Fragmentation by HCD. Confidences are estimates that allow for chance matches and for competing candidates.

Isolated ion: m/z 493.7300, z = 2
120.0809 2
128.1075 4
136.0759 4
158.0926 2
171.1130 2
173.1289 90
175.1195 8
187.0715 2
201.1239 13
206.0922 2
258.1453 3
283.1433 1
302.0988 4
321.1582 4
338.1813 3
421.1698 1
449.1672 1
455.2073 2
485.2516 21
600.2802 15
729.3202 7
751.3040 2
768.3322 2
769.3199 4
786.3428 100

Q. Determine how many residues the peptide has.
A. 8 residues long.

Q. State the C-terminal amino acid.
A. R, that is, arginine.

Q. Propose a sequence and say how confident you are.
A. SLGEDFYR, probability 90%

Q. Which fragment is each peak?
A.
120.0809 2 imm(F)
128.1075 4 ?
136.0759 4 imm(Y)
158.0926 2 y1-NH3
171.1130 2 internal LG
173.1289 90 a2
175.1195 8 y1
187.0715 2 internal GE
201.1239 13 b2
206.0922 2 ?
258.1453 3 b3
283.1433 1 ?
302.0988 4 internal GED
321.1582 4 y2-NH3
338.1813 3 y2
421.1698 1 ?
449.1672 1 internal GEDF
455.2073 2 ?
485.2516 21 y3
600.2802 15 y4
729.3202 7 y5
751.3040 2 ?
768.3322 2 y6-H2O
769.3199 4 y6-NH3
786.3428 100 y6